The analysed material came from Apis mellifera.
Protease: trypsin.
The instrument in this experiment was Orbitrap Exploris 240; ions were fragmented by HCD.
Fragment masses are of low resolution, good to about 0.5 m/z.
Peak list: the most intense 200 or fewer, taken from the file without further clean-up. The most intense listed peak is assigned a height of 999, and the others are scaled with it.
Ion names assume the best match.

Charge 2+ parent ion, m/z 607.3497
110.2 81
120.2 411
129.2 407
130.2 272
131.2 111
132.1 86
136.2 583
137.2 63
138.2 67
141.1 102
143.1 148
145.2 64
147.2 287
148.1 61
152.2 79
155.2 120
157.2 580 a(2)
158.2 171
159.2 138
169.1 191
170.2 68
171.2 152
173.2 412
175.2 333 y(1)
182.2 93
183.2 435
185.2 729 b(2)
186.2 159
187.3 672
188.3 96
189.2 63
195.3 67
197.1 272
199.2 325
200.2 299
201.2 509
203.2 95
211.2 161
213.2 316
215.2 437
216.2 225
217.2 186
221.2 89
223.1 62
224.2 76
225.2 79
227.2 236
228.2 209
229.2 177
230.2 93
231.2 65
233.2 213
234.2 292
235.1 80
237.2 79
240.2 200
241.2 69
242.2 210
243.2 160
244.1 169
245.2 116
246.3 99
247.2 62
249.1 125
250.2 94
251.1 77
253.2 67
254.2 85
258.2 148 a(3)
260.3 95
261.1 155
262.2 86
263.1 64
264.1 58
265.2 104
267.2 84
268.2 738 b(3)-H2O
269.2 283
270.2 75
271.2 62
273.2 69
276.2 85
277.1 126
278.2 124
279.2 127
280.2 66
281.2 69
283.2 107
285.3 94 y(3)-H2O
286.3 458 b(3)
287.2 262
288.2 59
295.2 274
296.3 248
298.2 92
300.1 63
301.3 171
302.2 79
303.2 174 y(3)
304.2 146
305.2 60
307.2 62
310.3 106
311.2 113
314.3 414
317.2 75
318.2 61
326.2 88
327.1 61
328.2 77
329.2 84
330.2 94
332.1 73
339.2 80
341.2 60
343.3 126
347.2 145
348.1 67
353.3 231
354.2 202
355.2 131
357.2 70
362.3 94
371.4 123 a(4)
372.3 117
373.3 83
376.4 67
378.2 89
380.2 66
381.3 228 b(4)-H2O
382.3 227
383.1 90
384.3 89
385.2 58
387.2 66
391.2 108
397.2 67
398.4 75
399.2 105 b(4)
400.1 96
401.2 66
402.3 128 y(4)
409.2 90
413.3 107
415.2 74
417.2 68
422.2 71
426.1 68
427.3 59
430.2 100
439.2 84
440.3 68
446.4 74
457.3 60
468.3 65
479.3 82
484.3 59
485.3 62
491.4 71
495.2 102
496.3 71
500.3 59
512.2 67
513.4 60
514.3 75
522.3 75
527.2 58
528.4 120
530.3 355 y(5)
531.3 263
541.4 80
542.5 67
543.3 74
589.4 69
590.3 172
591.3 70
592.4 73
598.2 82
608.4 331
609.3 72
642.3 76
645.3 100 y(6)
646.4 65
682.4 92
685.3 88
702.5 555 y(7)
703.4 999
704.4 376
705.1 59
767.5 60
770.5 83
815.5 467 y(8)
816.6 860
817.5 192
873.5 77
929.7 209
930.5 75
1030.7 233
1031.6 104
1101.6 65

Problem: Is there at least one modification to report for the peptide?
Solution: No, none to report.

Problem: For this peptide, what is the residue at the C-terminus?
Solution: R, that is, arginine.

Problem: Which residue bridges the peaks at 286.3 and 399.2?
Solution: The separation is 112.9, consistent with leucine or isoleucine (L/I) at residue mass 113.1.

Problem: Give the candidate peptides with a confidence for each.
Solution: LATLIGDQVGAR
Est. probability: 99%

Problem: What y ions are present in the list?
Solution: y1, y3, y4, y5, y6, y7 and y8.

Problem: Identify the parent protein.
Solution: Nucleolar protein 56 (LOC100578005, A0A7M7GFA0), residues 298 to 309.

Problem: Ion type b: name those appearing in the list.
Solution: b2, b3 and b4.

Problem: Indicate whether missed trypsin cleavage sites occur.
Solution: The peptide contains none.